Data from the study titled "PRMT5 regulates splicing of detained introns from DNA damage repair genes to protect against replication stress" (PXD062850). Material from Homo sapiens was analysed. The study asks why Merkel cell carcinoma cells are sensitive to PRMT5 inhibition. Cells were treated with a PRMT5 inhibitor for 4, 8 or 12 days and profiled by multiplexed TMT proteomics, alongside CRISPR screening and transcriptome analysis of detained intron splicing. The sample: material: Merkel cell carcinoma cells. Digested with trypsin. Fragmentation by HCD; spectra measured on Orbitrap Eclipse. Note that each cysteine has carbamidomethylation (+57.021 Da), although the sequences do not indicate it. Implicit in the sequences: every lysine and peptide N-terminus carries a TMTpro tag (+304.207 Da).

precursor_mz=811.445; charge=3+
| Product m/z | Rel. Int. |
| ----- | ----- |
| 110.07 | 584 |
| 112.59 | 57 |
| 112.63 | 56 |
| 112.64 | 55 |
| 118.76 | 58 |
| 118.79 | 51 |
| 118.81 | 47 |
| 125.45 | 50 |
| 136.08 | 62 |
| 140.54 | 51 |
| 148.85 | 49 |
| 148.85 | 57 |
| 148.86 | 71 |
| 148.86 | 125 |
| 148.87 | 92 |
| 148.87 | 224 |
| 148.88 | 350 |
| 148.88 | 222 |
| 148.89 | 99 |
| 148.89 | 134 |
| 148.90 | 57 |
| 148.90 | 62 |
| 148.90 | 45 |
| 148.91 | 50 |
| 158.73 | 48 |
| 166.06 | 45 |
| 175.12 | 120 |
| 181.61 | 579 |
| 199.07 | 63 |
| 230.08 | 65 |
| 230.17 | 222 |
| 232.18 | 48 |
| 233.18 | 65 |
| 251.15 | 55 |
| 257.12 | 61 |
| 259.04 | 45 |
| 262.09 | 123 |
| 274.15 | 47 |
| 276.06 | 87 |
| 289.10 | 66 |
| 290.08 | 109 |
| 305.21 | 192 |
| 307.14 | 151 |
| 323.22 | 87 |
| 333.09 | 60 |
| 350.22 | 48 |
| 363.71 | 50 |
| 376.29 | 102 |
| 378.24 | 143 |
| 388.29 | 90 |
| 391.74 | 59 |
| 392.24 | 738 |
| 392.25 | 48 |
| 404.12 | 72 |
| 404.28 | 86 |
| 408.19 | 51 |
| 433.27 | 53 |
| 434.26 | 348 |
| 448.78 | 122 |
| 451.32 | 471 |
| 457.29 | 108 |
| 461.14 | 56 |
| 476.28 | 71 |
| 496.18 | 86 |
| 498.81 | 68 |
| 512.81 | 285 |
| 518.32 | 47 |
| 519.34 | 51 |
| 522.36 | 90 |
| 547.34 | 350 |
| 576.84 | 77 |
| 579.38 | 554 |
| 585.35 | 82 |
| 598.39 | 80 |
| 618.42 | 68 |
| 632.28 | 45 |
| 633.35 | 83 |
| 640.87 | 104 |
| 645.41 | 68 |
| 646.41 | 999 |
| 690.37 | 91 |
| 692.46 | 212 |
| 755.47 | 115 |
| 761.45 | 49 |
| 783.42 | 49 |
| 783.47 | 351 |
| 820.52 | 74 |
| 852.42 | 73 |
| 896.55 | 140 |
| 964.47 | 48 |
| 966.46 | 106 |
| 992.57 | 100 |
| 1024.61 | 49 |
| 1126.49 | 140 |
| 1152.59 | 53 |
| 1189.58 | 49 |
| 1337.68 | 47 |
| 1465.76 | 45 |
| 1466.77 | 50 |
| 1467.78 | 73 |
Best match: EIVHIQAGQCGN[+0.9840]QIGAK - 0.50; or EIVHLQAGQCGN[+0.9840]QIGAK - 0.50
These differ only by I and L, which have the same mass.
Precursor neutral mass: 2431.313 Da
Peak identities for the leading candidate:
mz,ion
110.07,imm H
251.15,HI internal
257.12,QAG internal
289.10,QC internal
305.21,tag ion
333.09,CGN[+0.9840] internal
350.22,IVH internal
392.24,b4++
434.26,b1
448.78,b5++
451.32,y1
461.14,QCGN[+0.9840] internal
512.81,b6++
519.34,a2
522.36,y2
547.34,b2
576.84,b8++
579.38,y3
618.42,a3
640.87,b9++
646.41,b3
692.46,y4
755.47,a4
783.47,b4
820.52,y5
896.55,b5
992.57,y7
1024.61,b6
1152.59,y8
1337.68,y10